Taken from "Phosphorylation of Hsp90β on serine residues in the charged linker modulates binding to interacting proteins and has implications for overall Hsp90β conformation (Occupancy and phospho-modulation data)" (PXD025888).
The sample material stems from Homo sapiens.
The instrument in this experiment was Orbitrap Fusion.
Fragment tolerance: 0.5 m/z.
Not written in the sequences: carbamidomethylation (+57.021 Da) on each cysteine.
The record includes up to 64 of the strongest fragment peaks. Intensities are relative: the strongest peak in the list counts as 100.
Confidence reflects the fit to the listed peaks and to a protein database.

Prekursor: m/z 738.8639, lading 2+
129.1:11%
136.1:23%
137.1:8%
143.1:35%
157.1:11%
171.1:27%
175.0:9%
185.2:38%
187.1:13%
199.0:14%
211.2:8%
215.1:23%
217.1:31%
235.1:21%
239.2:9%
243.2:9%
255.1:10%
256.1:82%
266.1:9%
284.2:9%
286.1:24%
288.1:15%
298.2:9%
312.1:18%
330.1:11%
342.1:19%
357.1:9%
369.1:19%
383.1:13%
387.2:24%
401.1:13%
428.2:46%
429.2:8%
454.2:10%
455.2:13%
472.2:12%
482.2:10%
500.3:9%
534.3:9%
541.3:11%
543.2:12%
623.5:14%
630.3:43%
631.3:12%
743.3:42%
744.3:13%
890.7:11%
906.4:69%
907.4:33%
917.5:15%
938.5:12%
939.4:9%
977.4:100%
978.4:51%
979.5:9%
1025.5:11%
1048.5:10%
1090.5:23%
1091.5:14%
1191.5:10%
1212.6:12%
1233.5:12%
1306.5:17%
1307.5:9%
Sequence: AVDTLAYLSDGDAR[+10.0083]
Estimated confidence: 0.99
Other contenders: none
Theoretical neutral mass: 1475.7132 Da; Precursor mass error: +0.1 ppm; Intensity explained: 64%; Bonds covered: 11 of 13; Protein: ATPase WRNIP1 (WRNIP1, Q96S55); Protein positions: 428-441
Explained peaks:
129.1:11% = unassigned
136.1:23% = Imm-Y
137.1:8% = unassigned
143.1:35% = a2
157.1:11% = unassigned
171.1:27% = b2
175.0:9% = unassigned
185.2:38% = y1
187.1:13% = unassigned
199.0:14% = unassigned
211.2:8% = unassigned
215.1:23% = unassigned
217.1:31% = unassigned
235.1:21% = unassigned
239.2:9% = unassigned
243.2:9% = unassigned
255.1:10% = unassigned
256.1:82% = y2
266.1:9% = unassigned
284.2:9% = unassigned
286.1:24% = b3
288.1:15% = unassigned
298.2:9% = unassigned
312.1:18% = unassigned
330.1:11% = unassigned
342.1:19% = unassigned
357.1:9% = unassigned
369.1:19% = b4-18
383.1:13% = unassigned
387.2:24% = b4
401.1:13% = unassigned
428.2:46% = y4
429.2:8% = y4 M+1
454.2:10% = unassigned
455.2:13% = unassigned
472.2:12% = a5
482.2:10% = b5-18
500.3:9% = b5
534.3:9% = unassigned
541.3:11% = unassigned
543.2:12% = y5
623.5:14% = unassigned
630.3:43% = y6
631.3:12% = y6 M+1
743.3:42% = y7
744.3:13% = y7 M+1
890.7:11% = unassigned
906.4:69% = y8
907.4:33% = y8 M+1
917.5:15% = unassigned
938.5:12% = unassigned
939.4:9% = unassigned
977.4:100% = y9
978.4:51% = y9 M+1
979.5:9% = unassigned
1025.5:11% = unassigned
1048.5:10% = unassigned
1090.5:23% = y10
1091.5:14% = y10 M+1
1191.5:10% = y11
1212.6:12% = unassigned
1233.5:12% = unassigned
1306.5:17% = y12
1307.5:9% = y12 M+1